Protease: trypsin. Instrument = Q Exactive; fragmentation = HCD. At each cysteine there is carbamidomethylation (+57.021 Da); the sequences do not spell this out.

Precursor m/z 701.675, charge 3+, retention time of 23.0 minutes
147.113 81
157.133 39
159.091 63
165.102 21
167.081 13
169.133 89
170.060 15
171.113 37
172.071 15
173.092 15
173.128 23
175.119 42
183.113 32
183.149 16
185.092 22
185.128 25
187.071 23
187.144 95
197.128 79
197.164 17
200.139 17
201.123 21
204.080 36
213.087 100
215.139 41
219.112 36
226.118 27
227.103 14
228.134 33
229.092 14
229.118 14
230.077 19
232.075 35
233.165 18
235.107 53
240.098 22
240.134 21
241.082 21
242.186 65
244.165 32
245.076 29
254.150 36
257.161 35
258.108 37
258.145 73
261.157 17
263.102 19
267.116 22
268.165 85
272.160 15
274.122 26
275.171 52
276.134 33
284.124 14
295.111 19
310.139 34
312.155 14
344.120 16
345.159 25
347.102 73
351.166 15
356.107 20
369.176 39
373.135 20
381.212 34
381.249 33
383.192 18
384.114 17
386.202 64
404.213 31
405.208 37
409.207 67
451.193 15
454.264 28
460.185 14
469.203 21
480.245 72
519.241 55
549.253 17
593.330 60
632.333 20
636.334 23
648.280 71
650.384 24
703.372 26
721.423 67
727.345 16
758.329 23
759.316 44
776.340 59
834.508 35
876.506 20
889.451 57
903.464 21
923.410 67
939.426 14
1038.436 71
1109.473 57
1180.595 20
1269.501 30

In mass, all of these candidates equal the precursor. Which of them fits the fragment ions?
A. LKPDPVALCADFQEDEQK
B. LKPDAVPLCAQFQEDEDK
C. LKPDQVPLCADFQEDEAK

A
Looking at matched b and y ions, we get 16 for A, 8 for B and 3 for C.

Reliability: confident
Labelled peaks: 268.165 [internal PVA]; 147.113 [y1]; 258.145 [y2-NH3]; 347.102 [internal CAD]; 480.245 [internal PDPVA]; 648.280 [y5]; 1038.436 [y8]; 923.410 [y7]; 721.423 [b7]; 409.207 [internal PDPV]; 242.186 [b2]; 386.202 [y3-H2O]; 593.330 [internal PDPVAL]; 776.340 [y6]; 1109.473 [y9]; 519.241 [y4]; 275.171 [y2]; 759.316 [y6-NH3]; 834.508 [b8]; 257.161 [y2-H2O]; 310.139 [internal PDP]; 381.249 [internal PVAL]; 404.213 [y3]; 1269.501 [y10]; 454.264 [b4]; 345.159 [internal ALC]; 650.384 [b6]; 758.329 [y6-H2O]; 373.135 [internal QED]; 1180.595 [b11]; 383.192 [internal DPVA]; 312.155 [internal DPV]; 460.185 [internal LCAD]